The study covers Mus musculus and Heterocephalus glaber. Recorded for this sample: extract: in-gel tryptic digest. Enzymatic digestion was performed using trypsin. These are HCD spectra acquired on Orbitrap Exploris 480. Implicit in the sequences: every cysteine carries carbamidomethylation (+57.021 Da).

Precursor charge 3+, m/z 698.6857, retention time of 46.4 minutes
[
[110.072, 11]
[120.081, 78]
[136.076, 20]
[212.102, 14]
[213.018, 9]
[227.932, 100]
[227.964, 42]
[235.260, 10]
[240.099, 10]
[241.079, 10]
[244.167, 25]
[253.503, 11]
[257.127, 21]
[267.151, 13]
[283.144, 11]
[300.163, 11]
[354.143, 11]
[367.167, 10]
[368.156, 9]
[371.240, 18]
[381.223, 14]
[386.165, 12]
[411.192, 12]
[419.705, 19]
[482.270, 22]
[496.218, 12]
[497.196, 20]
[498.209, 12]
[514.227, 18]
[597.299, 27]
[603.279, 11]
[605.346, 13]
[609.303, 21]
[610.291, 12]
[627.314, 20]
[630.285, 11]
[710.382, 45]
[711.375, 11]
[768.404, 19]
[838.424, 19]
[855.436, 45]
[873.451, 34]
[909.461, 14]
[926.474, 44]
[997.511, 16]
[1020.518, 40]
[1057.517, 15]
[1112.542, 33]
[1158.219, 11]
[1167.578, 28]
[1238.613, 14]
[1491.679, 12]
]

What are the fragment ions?
ion	m/z
y2	244.167
y3	381.223
y4	482.270
y5	597.299
y6	710.382
y7	873.451
y8	1020.518
y9	1167.578
y10	1238.613
y14^2	855.436
b3	257.127
b5	514.227
b6	627.314
b3-NH3	240.099
b4-H2O	367.167
b4-NH3	368.156
b5-H2O	496.218
b5-NH3	497.196
b6-H2O	609.303
b6-NH3	610.291
internal-DTH	354.143
imm(H)	110.072
imm(F)	120.081
imm(Y)	136.076

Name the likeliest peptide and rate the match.
QGAQEIQTAFFYLDTHPK (prob. 99%)

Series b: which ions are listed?
b3, b5 and b6.

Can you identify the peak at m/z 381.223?
What appears at m/z 381.223 is y3, namely the last 3 residues (HPK), charge 1+.